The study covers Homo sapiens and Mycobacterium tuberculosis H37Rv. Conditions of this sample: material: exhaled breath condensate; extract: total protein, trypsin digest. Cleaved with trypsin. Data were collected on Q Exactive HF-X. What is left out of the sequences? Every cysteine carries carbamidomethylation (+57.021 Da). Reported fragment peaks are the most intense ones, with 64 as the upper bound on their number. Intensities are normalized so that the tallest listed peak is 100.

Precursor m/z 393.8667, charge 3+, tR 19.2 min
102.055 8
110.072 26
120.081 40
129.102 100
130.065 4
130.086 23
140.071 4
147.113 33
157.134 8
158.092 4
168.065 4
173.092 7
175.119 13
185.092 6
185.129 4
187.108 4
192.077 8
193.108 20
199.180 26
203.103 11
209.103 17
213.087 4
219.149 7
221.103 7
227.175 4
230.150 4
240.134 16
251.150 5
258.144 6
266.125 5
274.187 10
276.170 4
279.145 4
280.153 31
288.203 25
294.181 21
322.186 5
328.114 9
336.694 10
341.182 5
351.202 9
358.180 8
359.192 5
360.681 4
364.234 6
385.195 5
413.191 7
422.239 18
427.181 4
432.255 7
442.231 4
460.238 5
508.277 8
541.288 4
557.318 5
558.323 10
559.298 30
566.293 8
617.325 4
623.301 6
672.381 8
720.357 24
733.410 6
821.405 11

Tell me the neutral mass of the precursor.
Taking the proton mass 1.00728 off the m/z and then multiplying by 3 gives 1178.578 Da.

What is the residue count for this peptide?
A total of 10 residues.

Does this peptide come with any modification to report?
No, nothing to report.

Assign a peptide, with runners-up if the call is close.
{"TEKTPDDVFK": "very strong"}

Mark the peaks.
imm(E) (102.06), imm(F) (120.08), y1-H2O (129.10), y1-NH3 (130.09), y1 (147.11), a2 (203.10), b2-H2O (213.09), y2-H2O (276.17), b5 2+ (279.15), y2 (294.18), int. PDD (328.11), b3-H2O (341.18), b3 (359.19), y6 2+ (360.68), int. PDDV (427.18), b4-H2O (442.23), b4 (460.24), y4 (508.28), y5 (623.30), y6 (720.36), y7 (821.41)
Probable co-eluting peptide: ILHAGFK (2+, m/z 393.24): b2 (227.18), y3 (351.20), b3 (364.23), y4 (422.24), y5 (559.30), y6 (672.38)